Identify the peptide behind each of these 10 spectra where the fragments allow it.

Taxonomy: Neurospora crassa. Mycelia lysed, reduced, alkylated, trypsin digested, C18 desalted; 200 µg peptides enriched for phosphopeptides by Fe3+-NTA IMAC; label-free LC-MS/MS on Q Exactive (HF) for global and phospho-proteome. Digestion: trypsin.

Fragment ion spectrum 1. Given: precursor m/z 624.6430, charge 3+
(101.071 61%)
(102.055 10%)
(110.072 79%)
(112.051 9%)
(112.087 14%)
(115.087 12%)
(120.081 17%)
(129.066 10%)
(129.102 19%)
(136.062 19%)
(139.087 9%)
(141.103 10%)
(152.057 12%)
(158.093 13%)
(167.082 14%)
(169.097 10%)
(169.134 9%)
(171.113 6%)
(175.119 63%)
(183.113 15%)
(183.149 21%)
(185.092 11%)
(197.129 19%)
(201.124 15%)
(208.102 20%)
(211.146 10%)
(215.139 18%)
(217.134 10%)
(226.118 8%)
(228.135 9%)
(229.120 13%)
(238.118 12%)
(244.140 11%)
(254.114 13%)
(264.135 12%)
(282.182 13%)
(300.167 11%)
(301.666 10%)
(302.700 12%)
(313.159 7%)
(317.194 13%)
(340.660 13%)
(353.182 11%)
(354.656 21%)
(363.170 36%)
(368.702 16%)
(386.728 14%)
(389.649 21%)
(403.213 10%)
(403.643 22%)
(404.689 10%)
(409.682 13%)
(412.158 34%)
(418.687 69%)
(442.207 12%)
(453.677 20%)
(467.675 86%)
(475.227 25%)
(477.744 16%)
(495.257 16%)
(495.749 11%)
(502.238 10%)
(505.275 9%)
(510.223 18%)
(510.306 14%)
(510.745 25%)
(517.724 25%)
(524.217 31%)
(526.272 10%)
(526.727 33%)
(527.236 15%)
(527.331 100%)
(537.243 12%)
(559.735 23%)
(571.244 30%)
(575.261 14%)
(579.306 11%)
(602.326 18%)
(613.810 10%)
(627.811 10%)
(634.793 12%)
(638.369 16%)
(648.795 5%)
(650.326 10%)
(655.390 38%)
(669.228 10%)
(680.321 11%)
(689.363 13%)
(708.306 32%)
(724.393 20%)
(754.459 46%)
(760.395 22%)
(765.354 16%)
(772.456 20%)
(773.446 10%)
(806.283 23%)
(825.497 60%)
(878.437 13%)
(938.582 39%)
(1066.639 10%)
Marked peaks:
101.07,Q immonium
102.06,E immonium
110.07,H immonium
112.09,R-17 immonium
158.09,y1-17
171.11,internal-AV
175.12,y1
183.15,internal-PI-28
211.15,internal-PI
226.12,internal-QP
228.14,internal-VQ
244.14,b2
282.18,internal-PIA
300.17,y3-17
313.16,b3-98
317.19,y3
354.66,b6-98^2
403.64,b6^2
418.69,b7-98^2
442.21,b4-98
467.68,b7^2
475.23,b8-98^2
510.31,y5-17
510.75,b9-98^2
524.22,b8^2
527.33,y5
559.74,b9^2
571.24,b5-98
638.37,y6-17
655.39,y6
669.23,b5
708.31,b6-98
754.46,y7
806.28,b6
825.50,y8
938.58,y9
1066.64,y10
Hits:
1) RSS[Phospho]EEHQLAVQPIAAR (85%)
2) RS[Phospho]SEEHQLAVQPIAAR (10%)
These differ only in where the modification sits.
PTMs: phosphorylation on S3
Matched intensity: 54%
Bonds covered: 10 of 15
Order taken from the database: R1-S2, S3-E5, P12-I13

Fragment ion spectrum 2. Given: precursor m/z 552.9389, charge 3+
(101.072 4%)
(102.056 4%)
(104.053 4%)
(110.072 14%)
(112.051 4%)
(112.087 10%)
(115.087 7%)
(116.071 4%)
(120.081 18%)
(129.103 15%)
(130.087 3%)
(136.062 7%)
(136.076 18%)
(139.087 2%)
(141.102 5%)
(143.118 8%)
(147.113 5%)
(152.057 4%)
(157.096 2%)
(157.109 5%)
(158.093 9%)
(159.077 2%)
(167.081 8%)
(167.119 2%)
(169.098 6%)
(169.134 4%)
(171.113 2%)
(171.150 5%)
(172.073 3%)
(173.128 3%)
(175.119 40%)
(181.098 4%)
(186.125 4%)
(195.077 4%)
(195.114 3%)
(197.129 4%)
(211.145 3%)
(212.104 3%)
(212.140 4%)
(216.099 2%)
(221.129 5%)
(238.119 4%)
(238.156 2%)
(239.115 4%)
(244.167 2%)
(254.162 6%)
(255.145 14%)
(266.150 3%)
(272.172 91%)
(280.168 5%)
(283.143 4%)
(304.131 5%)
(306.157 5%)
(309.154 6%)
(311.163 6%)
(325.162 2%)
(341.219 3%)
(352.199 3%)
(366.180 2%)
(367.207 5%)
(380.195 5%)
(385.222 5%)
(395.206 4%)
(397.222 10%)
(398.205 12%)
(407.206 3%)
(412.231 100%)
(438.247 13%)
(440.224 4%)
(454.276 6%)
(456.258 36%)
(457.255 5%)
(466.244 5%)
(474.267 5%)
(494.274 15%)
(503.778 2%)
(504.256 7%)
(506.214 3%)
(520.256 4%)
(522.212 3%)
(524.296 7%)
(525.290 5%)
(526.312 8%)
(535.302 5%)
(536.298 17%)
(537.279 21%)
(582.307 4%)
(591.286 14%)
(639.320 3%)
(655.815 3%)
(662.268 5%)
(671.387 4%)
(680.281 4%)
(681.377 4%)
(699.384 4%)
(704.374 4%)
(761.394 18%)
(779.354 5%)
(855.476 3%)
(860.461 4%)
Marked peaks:
112.09,R-17 immonium
157.11,y1-18
158.09,y1-17
175.12,y1
504.26,y5
506.21,b4-18
591.29,y6
680.28,b6-18
699.38,b7-98
704.37,y7
761.39,y8
779.35,b7-18
855.48,b9-98
860.46,y9
Hits:
1) RS[Phospho]VTSSVVGLSNGSAR (45%)
2) RSVT[Phospho]SSVVGLSNGSAR (20%)
3) RSVTSS[Phospho]VVGLSNGSAR (15%)
4) RSVTS[Phospho]SVVGLSNGSAR (10%)
These differ only in where the modification sits.

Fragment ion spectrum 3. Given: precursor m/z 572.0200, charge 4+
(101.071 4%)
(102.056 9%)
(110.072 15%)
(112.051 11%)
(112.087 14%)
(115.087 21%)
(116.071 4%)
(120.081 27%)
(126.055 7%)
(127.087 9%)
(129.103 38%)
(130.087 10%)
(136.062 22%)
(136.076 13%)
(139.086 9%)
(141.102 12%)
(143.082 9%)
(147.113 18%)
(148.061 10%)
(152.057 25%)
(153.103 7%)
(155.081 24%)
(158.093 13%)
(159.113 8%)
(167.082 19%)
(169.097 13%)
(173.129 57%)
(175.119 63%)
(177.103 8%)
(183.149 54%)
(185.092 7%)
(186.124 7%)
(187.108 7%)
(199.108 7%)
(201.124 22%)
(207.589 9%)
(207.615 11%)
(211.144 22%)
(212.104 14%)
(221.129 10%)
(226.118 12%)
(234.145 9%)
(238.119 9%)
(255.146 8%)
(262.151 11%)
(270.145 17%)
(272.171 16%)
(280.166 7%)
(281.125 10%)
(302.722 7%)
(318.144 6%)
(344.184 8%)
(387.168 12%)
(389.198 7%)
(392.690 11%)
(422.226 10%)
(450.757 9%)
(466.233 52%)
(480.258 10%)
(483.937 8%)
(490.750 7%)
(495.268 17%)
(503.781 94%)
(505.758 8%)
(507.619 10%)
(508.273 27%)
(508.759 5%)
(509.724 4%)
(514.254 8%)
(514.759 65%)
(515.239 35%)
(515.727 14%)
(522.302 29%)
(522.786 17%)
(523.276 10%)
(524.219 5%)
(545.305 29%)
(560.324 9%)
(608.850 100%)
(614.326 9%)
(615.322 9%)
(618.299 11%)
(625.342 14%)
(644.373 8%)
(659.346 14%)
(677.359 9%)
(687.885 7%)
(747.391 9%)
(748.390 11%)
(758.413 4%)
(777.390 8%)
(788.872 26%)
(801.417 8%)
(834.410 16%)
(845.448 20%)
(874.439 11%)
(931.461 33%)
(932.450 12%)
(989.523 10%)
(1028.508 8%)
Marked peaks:
101.07,Q immonium
110.07,H immonium
112.09,R-17 immonium
115.09,a2
143.08,b2
158.09,y1-17
175.12,y1
212.10,b3-18
255.15,y2-17
272.17,y2
480.26,b5
495.27,y8-17^2
503.78,y8^2
560.32,y9^2
608.85,y10^2
625.34,y5
644.37,y11^2
687.89,y12^2
989.52,y8-17
Hits:
1) AASHLS[Phospho]S[Phospho]PSAPLPQRPQQPR (75%)
2) AAS[Phospho]HLSS[Phospho]PSAPLPQRPQQPR (10%)
These differ only in where the modification sits.

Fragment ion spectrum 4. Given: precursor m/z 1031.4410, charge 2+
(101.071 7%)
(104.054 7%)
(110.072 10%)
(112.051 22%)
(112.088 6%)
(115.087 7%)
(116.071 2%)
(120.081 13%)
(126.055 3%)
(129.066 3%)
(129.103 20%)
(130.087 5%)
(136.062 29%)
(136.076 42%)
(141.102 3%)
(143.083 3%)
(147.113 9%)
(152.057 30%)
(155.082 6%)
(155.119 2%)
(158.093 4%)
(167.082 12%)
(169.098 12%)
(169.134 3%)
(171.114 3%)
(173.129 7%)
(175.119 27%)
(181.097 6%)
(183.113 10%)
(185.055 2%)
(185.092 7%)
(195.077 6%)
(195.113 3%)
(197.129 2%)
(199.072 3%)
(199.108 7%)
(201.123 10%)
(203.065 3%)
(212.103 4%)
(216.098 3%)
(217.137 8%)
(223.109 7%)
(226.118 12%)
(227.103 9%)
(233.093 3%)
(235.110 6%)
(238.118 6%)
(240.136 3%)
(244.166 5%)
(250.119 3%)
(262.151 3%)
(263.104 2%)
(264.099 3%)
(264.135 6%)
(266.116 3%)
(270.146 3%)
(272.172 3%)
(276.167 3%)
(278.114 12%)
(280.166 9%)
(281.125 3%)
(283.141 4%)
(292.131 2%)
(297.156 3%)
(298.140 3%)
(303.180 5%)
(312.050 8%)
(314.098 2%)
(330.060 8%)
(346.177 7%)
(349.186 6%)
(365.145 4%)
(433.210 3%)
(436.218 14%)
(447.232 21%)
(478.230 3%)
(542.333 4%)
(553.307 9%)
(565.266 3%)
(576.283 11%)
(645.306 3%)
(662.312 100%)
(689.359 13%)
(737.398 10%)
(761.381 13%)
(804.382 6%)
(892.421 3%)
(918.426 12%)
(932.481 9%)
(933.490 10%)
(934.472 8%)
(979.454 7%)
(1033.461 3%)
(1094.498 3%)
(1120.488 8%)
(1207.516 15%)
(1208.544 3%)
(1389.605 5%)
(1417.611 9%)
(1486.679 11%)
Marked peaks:
112.09,R-17 immonium
136.08,Y immonium
158.09,y1-17
173.13,a2
175.12,y1
183.11,b2-18
201.12,b2
276.17,y2
346.18,b3-18
365.15,internal-SYN
447.23,y4
478.23,b4
689.36,y6
804.38,y7
918.43,y8
1033.46,y9
1120.49,y10
1207.52,y11
1486.68,y14-98
Hits:
1) LSYNPS[Phospho]LSSDNDIEGNTR (98%)
PTMs: phosphorylation on S6
Matched intensity: 25%
Bonds covered: 11 of 17
Order taken from the database: L1-S2, Y3-N4, P5-L7, I13-E14, G15-N16

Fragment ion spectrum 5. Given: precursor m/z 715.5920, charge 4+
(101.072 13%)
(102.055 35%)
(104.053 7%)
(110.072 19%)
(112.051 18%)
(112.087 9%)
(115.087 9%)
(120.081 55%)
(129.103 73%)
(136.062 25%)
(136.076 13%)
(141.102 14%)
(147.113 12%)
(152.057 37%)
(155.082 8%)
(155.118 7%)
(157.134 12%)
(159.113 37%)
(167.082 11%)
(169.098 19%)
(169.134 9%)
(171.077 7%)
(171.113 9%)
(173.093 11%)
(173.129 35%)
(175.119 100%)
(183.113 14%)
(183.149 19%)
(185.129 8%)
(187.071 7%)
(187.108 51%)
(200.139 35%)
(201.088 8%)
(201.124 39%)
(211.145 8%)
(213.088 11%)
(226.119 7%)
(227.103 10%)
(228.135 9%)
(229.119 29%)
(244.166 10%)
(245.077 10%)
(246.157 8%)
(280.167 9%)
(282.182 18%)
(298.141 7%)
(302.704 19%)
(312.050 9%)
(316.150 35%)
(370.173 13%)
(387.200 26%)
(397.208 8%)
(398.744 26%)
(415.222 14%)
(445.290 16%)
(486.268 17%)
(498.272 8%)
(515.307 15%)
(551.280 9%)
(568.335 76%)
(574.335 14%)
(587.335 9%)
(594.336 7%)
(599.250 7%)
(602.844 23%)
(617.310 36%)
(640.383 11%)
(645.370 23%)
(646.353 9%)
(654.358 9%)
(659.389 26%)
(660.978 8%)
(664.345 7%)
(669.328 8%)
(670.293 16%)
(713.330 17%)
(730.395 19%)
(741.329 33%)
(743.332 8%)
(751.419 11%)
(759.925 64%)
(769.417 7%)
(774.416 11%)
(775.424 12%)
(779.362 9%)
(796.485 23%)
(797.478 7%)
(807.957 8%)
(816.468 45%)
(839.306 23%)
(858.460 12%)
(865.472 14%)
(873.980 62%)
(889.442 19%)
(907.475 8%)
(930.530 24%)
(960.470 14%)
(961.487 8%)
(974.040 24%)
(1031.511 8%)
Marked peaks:
101.07,Q immonium
102.06,E immonium
104.05,M immonium
112.09,R-17 immonium
175.12,y1
370.17,y3-17
387.20,y3
486.27,y4
599.25,b7-98
617.31,y5
670.29,b8-98
730.40,y6
741.33,b9-98
779.36,b16^2
839.31,b9
858.46,y7
Hits:
1) DSGRGGS[Phospho]AAPPPLKEGEDSLQIMVPDR (50%)
2) DS[Phospho]GRGGSAAPPPLKEGEDSLQIMVPDR (40%)
These differ only in where the modification sits.

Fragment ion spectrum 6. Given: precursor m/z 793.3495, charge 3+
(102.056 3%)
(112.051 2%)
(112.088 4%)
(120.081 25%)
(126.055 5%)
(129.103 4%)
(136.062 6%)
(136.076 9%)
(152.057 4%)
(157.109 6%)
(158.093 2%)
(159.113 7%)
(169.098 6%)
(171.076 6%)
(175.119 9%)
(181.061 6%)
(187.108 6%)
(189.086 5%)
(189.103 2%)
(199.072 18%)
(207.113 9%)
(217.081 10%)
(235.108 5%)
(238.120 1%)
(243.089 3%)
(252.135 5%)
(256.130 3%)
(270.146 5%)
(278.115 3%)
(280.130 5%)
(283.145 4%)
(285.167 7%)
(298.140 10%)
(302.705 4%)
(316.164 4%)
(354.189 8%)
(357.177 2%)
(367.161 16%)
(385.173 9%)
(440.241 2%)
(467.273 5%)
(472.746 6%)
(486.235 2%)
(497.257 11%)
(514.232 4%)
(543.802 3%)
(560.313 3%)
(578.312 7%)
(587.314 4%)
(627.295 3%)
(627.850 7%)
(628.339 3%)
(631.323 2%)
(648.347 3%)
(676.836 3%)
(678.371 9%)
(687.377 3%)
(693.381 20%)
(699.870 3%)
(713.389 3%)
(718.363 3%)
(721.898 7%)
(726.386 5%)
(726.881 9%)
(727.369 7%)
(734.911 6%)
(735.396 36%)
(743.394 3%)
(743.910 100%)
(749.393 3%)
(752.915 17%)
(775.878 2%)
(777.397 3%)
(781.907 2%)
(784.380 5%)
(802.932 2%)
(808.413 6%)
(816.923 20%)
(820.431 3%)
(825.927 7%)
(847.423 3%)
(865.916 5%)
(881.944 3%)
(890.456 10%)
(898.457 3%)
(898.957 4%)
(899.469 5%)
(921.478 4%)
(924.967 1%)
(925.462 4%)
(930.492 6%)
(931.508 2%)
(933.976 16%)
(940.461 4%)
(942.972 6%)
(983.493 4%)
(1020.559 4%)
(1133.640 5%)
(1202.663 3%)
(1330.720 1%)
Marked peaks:
102.06,a1
112.09,R-17 immonium
120.08,F immonium
136.08,Y immonium
199.07,b2-98
298.14,b3-98
385.17,b4-98
440.24,y4
497.26,y5
543.80,y11-98^2
587.31,y12-98^2
627.30,y12-18^2
676.84,y13-18^2
687.38,y14-98^2
693.38,y7
727.37,y14-18^2
784.38,y15-18^2
825.93,y16-98^2
865.92,y16-18^2
899.47,y17-98^2
930.49,y10-98
942.97,y18-98^2
Hits:
1) ES[Phospho]VSFYNTVSRPAS[Phospho]PVGGHRA (35%)
2) ESVSFYNTVS[Phospho]RPAS[Phospho]PVGGHRA (30%)
3) ESVS[Phospho]FYNTVSRPAS[Phospho]PVGGHRA (25%)
These differ only in where the modification sits.

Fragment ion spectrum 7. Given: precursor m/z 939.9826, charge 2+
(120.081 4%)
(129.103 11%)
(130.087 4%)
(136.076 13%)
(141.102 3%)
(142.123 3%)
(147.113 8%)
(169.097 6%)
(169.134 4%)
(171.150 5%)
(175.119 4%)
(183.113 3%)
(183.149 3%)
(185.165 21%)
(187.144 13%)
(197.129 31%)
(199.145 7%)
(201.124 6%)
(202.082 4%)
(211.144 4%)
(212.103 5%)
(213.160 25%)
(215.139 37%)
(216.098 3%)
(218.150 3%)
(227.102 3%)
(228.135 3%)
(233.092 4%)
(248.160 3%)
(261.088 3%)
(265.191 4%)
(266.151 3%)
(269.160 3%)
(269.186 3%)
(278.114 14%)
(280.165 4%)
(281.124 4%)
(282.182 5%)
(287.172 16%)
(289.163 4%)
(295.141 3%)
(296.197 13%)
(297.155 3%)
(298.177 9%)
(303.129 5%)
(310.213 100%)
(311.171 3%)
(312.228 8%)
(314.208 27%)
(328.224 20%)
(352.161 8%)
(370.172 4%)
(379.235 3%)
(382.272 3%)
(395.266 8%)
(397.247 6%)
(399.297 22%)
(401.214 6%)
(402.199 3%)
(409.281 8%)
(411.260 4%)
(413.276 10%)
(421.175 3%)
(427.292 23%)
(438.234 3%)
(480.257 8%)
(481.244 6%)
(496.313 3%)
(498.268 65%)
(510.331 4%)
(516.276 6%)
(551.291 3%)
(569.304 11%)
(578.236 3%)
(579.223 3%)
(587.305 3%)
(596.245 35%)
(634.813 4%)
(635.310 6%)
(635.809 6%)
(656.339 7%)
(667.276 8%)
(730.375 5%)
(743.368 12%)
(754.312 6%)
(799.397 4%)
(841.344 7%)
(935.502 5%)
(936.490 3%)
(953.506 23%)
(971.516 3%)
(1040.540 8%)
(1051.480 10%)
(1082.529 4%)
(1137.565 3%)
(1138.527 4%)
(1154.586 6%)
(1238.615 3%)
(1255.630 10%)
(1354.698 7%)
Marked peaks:
129.10,y1-18
130.09,y1-17
141.10,internal-AP-28
147.11,y1
169.10,internal-AP
171.15,internal-VV-28
183.15,internal-PL-28
185.17,internal-LV-28
187.14,a2
197.13,b2-18
199.15,internal-VV
201.12,y2-17
202.08,internal-NS
211.14,internal-PL
212.10,internal-PN
213.16,internal-LV
215.14,b2
216.10,internal-TN
218.15,y2
280.17,internal-SPL-18
287.17,y3-98
296.20,internal-TLV-18
298.18,internal-SPL
303.13,internal-TNS
310.21,b3-18
312.23,internal-LVV
314.21,internal-TLV
328.22,b3
370.17,internal-SAPN
399.30,a4
401.21,y4-98
402.20,internal-VTNS
409.28,b4-18
413.28,internal-TLVV
427.29,b4
498.27,y5-98
569.30,y6-98
578.24,y5-18
579.22,y5-17
596.25,y5
656.34,y7-98
667.28,y6
743.37,y8-98
754.31,y7
841.34,y8
953.51,y10-98
1040.54,y11-98
1051.48,y10
1138.53,y11
1154.59,y12-98
1255.63,y13-98
1354.70,y14-98
Hits:
1) LTLVVTNSPLSSAPNS[Phospho]AK (99%)
PTMs: phosphorylation on S16
Matched intensity: 77%
Bonds covered: 11 of 17
Order taken from the database: L1-T2, V5-N7, P9-L10, P14-S16

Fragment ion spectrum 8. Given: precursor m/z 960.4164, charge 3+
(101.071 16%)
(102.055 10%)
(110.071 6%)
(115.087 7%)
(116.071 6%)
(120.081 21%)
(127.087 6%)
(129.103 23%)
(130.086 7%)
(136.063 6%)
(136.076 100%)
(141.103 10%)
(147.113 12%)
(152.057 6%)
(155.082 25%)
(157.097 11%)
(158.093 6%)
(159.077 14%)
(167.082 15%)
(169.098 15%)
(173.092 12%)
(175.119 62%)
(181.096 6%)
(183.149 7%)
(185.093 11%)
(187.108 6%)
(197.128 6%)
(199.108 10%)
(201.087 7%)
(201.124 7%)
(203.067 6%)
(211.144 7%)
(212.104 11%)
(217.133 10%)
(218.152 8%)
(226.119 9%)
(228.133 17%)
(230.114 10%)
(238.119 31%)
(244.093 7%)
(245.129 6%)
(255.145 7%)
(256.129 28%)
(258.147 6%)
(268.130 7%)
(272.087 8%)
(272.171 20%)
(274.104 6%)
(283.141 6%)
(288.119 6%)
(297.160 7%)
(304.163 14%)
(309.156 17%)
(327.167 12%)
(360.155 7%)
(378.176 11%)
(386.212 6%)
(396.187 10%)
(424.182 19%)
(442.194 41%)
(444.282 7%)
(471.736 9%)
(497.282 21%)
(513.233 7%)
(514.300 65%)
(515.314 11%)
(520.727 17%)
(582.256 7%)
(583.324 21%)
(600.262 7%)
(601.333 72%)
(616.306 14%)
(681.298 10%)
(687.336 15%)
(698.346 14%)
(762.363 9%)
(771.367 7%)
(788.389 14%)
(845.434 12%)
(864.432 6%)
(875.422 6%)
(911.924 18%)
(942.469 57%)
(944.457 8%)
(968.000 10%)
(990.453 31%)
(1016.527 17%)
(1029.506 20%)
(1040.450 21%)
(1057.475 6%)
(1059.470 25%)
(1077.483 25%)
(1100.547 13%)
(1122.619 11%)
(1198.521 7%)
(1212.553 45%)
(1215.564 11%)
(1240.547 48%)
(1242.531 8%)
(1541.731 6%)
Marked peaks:
101.07,Q immonium
102.06,E immonium
120.08,F immonium
127.09,internal-PG-28
136.08,Y immonium
155.08,internal-PG
157.10,internal-SP-28
158.09,y1-17
159.08,internal-GT
167.08,internal-SP-18
173.09,internal-AT
175.12,y1
183.15,internal-PL-28
185.09,internal-SP
201.09,internal-EA
203.07,internal-SD
211.14,internal-PL
212.10,internal-TQ-18
217.13,internal-PF-28
230.11,internal-TQ
238.12,internal-PGT-18
245.13,internal-PF
256.13,internal-PGT
274.10,internal-DAS
288.12,internal-TAD
304.16,y2
327.17,internal-PGTA
360.16,internal-PFD
386.21,b3
442.19,internal-PGTAD
471.74,y8-98^2
513.23,internal-PGTADA
514.30,y4
520.73,y8^2
583.32,y5-98
616.31,b5
681.30,y5
687.34,b6
698.35,y6-98
771.37,b7-17
788.39,b7
875.42,b8
942.47,y8-98
990.45,b9
1029.51,y9-98
1040.45,y8
1059.47,b10-18
1077.48,b10
1100.55,y10-98
1198.52,y10
1212.55,a11
1215.56,y11-98
1240.55,b11
1541.73,y15-98
Hits:
1) RTQTEATSDSYPGTADASPFDS[Phospho]PLER (99%)
PTMs: phosphorylation on S22
Matched intensity: 66%
Bonds covered: 14 of 25
Order taken from the database: R1-Q3, T4-E5, P12-D16, A17-S18, P19-D21, P23-L24

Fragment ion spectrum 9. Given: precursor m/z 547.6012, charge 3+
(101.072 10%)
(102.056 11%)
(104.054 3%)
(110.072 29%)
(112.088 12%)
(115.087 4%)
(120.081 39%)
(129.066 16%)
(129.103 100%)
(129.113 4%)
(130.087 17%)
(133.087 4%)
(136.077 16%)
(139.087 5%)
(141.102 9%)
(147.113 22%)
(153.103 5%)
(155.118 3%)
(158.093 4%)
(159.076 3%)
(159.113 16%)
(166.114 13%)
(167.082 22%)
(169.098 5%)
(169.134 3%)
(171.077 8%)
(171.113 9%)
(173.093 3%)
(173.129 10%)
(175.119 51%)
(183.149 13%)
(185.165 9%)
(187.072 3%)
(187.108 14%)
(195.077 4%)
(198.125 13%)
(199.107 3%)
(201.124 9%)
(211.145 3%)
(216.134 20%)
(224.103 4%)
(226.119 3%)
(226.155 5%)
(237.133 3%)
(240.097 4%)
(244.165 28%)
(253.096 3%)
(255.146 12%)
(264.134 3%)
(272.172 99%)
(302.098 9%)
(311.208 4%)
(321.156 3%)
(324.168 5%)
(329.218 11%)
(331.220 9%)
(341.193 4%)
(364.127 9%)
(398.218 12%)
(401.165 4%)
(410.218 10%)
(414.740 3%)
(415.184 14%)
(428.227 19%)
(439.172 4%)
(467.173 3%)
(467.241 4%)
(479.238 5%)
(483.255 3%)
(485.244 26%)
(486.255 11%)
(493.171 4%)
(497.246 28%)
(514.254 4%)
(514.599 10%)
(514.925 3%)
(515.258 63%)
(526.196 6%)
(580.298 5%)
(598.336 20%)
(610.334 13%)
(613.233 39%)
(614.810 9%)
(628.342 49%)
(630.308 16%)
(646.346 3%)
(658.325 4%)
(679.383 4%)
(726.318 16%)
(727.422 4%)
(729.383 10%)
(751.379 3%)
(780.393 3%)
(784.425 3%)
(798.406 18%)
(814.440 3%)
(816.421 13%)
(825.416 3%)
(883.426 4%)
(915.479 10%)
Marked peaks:
102.06,E immonium
112.09,R-17 immonium
129.11,R immonium
158.09,y1-17
159.08,internal-GE-28
159.11,internal-VS-28
169.10,internal-VS-18
171.11,internal-IG
173.13,internal-IS-28
175.12,y1
187.07,internal-GE
187.11,internal-VS
198.13,b2-18
199.11,b2-17
201.12,internal-IS
216.13,b2
255.15,y2-17
272.17,y2
302.10,internal-GED
311.21,b3-18
329.22,b3
341.19,y3-98
401.17,internal-GEDV
415.18,internal-IGED
428.23,y4-98
439.17,y3
497.25,y9-18^2
515.26,y5-98
526.20,y4
613.23,y5
628.34,y6-98
630.31,b6
726.32,y6
729.38,b7
798.41,b8-18
814.44,y8-98
915.48,b9
Hits:
1) SKIGEDVSVISSS[Phospho]PR (98%)
PTMs: phosphorylation on S13
Matched intensity: 50%
Bonds covered: 10 of 14
Order taken from the database: S1-K2, G4-D6, S8-V9

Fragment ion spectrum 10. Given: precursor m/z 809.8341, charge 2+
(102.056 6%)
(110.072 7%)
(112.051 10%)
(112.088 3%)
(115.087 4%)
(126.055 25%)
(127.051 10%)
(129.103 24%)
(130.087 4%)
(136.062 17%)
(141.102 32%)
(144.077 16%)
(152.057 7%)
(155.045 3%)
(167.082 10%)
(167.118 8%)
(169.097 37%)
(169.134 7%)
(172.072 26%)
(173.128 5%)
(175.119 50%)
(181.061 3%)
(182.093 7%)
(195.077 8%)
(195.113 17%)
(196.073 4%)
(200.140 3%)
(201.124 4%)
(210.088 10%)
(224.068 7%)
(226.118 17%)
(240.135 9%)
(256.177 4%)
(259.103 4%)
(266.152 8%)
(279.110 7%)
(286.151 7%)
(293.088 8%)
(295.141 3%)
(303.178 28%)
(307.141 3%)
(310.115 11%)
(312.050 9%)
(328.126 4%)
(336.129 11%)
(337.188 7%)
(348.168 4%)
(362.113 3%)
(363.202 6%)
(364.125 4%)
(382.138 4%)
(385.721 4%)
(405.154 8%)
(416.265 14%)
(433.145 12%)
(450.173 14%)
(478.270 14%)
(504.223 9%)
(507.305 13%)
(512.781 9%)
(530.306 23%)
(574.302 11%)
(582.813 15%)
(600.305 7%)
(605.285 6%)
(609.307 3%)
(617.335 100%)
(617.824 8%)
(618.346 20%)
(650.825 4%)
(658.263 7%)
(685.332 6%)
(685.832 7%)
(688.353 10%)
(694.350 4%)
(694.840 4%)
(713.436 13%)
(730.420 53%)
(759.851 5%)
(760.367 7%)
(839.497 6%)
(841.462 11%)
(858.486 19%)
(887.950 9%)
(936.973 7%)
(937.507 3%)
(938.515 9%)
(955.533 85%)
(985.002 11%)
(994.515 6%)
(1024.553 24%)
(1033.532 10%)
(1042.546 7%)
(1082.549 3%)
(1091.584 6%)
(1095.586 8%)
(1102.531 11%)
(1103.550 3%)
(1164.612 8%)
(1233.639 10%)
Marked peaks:
112.09,R-17 immonium
144.08,a2
155.05,b2-17
172.07,b2
173.13,internal-LS-28
175.12,y1
201.12,internal-LS
226.12,internal-PQ
259.10,b3
286.15,y2-17
303.18,y2
328.13,b4-98
416.27,y3
478.27,y8^2
512.78,y9-98^2
530.31,y4
600.31,y5-17
617.34,y5
730.42,y6
841.46,y7-17
858.49,y7
938.52,y8-17
955.53,y8
1024.55,y9-98
1095.59,y10-98
Hits:
1) NGSS[Phospho]AS[Phospho]PQLSNLQR (90%)
2) NGS[Phospho]SAS[Phospho]PQLSNLQR (5%)
These differ only in where the modification sits.
PTMs: phosphorylation on S4 and phosphorylation on S6
Matched intensity: 45%
Bonds covered: 10 of 13
Order taken from the database: N1-G2, S4-S6